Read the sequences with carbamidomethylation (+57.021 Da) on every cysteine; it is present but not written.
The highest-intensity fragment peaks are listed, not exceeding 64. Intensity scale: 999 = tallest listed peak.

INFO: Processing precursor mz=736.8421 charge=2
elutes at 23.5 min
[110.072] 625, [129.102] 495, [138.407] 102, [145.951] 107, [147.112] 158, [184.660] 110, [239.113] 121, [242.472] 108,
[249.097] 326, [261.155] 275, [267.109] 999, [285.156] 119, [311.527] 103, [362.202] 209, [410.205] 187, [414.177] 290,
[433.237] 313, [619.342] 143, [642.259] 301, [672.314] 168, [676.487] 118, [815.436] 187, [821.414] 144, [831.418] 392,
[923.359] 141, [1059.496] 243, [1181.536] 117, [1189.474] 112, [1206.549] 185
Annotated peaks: 147.11 y1 +K; 261.16 y2 +N; 362.20 y3 +T; 433.24 y4 +A; 619.34 y6 +SV; 831.42 y8 +PD; 1059.50 y10 +NN; 672.31 y12²⁺ +HF; 267.11 b2 +[+42.0106]-SH; 414.18 b3 +F; 642.26 b5 +NN; 129.10 y1-H2O; 249.10 b2-H2O; 923.36 b8-H2O; 239.11 a2; 110.07 immonium H
Putative peptide: [+42.0106]-SHFNNPDSVATNK
Match probability: 99%
Elemental formula: C62H93N19O23; Theoretical neutral mass: 1471.6692 Da; Precursor error: +0.3 ppm; Bonds covered: 9 of 12; Protein match: Uncharacterized protein (ASPBRDRAFT_452865, A0A1L9US92); Location: 2-14; Neutral mass: 1471.670 Da; Order not shown by the fragments: P6-D7, S8-V9

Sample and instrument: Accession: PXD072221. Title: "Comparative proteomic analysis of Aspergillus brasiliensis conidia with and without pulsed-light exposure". Species: Aspergillus brasiliensis CBS 101740. Sample conditions: strain: CBS 101740; material: conidia; treatment: untreated control; dose: 0 J/cm2. Digestion was done with trypsin. Mass spectrometer: Q Exactive HF.